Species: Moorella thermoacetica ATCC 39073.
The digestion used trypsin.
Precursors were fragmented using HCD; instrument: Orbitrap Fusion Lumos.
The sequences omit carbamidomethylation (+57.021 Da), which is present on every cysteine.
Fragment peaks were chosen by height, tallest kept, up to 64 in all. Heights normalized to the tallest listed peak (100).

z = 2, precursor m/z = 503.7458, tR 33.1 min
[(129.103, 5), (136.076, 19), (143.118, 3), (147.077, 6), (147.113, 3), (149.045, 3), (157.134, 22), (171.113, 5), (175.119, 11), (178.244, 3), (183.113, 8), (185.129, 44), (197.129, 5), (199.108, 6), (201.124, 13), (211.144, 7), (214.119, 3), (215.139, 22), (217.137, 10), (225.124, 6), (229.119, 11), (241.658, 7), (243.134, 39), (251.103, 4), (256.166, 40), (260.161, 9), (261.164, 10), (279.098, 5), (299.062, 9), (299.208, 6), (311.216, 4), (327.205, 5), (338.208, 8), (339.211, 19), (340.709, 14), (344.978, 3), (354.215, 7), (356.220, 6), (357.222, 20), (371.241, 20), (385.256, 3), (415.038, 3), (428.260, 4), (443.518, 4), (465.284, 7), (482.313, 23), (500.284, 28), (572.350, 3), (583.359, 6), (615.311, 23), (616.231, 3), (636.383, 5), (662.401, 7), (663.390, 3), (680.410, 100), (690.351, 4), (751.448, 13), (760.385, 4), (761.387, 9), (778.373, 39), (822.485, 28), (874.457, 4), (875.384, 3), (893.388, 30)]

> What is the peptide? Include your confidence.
{"LDYDEPVR": "high"}

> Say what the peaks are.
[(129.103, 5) ?, (136.076, 19) imm(Y), (143.118, 3) ?, (147.077, 6) ?, (147.113, 3) ?, (149.045, 3) ?, (157.134, 22) ?, (171.113, 5) ?, (175.119, 11) y1, (178.244, 3) ?, (183.113, 8) ?, (185.129, 44) ?, (197.129, 5) ?, (199.108, 6) ?, (201.124, 13) a2, (211.144, 7) ?, (214.119, 3) ?, (215.139, 22) ?, (217.137, 10) ?, (225.124, 6) ?, (229.119, 11) b2, (241.658, 7) ?, (243.134, 39) ?, (251.103, 4) ?, (256.166, 40) ?, (260.161, 9) ?, (261.164, 10) ?, (279.098, 5) ?, (299.062, 9) ?, (299.208, 6) ?, (311.216, 4) ?, (327.205, 5) ?, (338.208, 8) ?, (339.211, 19) ?, (340.709, 14) ?, (344.978, 3) ?, (354.215, 7) y3-NH3, (356.220, 6) ?, (357.222, 20) ?, (371.241, 20) y3, (385.256, 3) ?, (415.038, 3) ?, (428.260, 4) ?, (443.518, 4) ?, (465.284, 7) ?, (482.313, 23) ?, (500.284, 28) y4, (572.350, 3) ?, (583.359, 6) ?, (615.311, 23) y5, (616.231, 3) ?, (636.383, 5) ?, (662.401, 7) ?, (663.390, 3) ?, (680.410, 100) ?, (690.351, 4) ?, (751.448, 13) ?, (760.385, 4) ?, (761.387, 9) ?, (778.373, 39) y6, (822.485, 28) ?, (874.457, 4) ?, (875.384, 3) y7-H2O, (893.388, 30) ?]
Further peaks fit a co-eluting peptide: LAAAPTPPLR [z=2] - b2 185.129, b3 256.166, b4 327.205, y3 385.256, y5 583.359, y6 680.410, y7 751.448, y8 822.485